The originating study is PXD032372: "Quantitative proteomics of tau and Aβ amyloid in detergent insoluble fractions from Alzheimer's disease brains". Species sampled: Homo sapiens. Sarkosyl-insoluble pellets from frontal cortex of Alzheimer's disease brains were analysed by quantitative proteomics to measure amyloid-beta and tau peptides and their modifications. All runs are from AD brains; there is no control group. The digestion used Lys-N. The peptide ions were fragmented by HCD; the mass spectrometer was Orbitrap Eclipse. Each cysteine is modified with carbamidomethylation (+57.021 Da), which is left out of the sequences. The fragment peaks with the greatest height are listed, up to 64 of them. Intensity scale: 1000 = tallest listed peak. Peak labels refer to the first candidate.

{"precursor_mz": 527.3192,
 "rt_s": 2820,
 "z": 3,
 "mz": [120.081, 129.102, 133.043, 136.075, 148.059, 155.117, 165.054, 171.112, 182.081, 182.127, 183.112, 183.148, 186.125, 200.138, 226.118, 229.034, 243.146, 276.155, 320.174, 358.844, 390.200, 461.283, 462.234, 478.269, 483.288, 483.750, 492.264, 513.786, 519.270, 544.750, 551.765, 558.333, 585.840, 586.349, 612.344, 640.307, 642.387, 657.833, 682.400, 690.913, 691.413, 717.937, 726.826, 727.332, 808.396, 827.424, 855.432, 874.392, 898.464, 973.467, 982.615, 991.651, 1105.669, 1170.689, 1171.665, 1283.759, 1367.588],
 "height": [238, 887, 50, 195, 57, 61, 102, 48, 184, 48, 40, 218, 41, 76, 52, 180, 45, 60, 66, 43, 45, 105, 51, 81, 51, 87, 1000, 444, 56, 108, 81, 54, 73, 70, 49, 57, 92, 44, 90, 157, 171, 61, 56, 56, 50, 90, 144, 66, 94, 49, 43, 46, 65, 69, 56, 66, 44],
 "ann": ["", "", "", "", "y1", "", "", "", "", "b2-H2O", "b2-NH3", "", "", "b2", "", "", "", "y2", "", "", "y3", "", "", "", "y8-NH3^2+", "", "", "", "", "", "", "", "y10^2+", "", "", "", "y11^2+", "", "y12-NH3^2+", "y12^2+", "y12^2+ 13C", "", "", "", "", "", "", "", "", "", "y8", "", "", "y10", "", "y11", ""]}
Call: KAPLSTPRLLINKE
Estimated confidence: strong, 90%
Modifications: none
Elemental formula: C71H126N20O20
Theoretical neutral mass: 1578.9457 Da
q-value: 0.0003